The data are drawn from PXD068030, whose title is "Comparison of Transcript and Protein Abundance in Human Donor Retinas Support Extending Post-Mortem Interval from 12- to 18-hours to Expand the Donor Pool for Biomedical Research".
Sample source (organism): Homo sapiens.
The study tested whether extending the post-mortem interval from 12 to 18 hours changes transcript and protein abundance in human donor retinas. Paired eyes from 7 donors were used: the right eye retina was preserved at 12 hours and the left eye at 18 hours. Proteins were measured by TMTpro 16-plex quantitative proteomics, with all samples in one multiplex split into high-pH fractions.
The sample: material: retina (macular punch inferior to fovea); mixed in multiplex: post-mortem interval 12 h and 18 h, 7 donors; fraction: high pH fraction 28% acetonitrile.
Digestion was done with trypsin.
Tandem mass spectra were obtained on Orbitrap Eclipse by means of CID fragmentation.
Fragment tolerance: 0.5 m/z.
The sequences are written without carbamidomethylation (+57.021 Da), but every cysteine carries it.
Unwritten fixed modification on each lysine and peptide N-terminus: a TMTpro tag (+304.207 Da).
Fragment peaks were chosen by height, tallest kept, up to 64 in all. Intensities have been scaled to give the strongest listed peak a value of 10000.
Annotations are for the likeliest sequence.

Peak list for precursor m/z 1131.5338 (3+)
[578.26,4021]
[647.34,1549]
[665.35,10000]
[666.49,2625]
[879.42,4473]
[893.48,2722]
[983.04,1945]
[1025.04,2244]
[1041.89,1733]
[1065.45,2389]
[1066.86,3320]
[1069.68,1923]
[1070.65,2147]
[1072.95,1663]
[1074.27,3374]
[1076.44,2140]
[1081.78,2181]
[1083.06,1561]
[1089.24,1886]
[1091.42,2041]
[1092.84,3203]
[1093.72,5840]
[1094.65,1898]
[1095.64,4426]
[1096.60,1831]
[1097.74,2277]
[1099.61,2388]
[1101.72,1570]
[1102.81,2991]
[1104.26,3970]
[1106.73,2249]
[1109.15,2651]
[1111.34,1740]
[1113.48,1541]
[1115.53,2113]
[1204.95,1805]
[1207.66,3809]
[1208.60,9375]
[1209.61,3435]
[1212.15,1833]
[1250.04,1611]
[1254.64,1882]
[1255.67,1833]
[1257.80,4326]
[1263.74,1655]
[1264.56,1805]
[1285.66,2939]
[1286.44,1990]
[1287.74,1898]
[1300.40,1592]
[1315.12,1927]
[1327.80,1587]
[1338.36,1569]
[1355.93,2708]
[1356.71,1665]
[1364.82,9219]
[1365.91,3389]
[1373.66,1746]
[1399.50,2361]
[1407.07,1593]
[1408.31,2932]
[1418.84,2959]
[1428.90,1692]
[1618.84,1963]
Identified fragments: y5 (578.26), y6 (665.35), y8 (879.42), y11 (1207.66), y19 2+ (1092.84), b6 (893.48), b8 (1095.64), b11 (1418.84), b13 (1618.84), b20 2+ (1257.80), b21 2+ (1315.12), b22 2+ (1364.82), b23 2+ (1408.31), y6-H2O (647.34), y10-NH3 (1076.44), b10-H2O (1287.74), b22-H2O 2+ (1355.93), b17 2+ or y10 (1093.72), y6 M+1 (666.49), b8 M+1 (1096.60)
ID: LMSAN(+0.98)ASDLPLSIECFMNDVDVSGTMNR
Probability: 0.80